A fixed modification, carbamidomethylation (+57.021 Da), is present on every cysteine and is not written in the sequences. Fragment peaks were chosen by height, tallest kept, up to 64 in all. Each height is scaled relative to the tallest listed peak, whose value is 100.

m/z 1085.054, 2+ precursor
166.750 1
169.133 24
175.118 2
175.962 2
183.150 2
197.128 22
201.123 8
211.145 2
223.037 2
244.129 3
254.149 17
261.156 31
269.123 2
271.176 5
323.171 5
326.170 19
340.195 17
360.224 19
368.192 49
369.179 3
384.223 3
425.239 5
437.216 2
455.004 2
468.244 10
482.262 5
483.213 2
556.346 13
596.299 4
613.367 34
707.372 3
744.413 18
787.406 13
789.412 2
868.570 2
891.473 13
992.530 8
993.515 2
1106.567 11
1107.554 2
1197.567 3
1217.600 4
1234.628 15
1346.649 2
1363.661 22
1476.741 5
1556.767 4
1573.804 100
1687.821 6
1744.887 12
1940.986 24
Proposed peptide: DLPVGNPLEQNTFMGPVVNK (0.99)
Theoretical neutral mass: 2168.0936 Da
Share of listed intensity explained: 90%
Cleavages seen: 16 of 19
Protein's organism: Nitrososphaera viennensis
Order taken from the database: D1-L2, P16-V17, N19-K20
Peak identities:
169.133 → internal-PV-CO
183.150 → internal-LP-CO
197.128 → internal-PV
201.123 → a2
211.145 → internal-LP
244.129 → y2-NH3
254.149 → internal-PVG
261.156 → y2
269.123 → internal-GNP
326.170 → b3
360.224 → y3
368.192 → internal-PVGN
425.239 → b4
468.244 → internal-PLEQ
482.262 → b5
556.346 → y5
596.299 → b6
613.367 → y6
744.413 → y7
787.406 → y14++
789.412 → b8-NH3
891.473 → y8
992.530 → y9
1106.567 → y10
1217.600 → y11-NH3
1234.628 → y11
1346.649 → y12-NH3
1363.661 → y12
1476.741 → y13
1556.767 → b14
1573.804 → y14
1687.821 → y15
1744.887 → y16
1940.986 → y18

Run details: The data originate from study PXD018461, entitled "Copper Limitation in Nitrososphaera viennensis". Source organism: Nitrososphaera viennensis EN76. Proteolysis was carried out with trypsin. MS used: Q Exactive Plus. Multiply charged fragments may be listed at their singly charged m/z, since the data were charge-deconvoluted.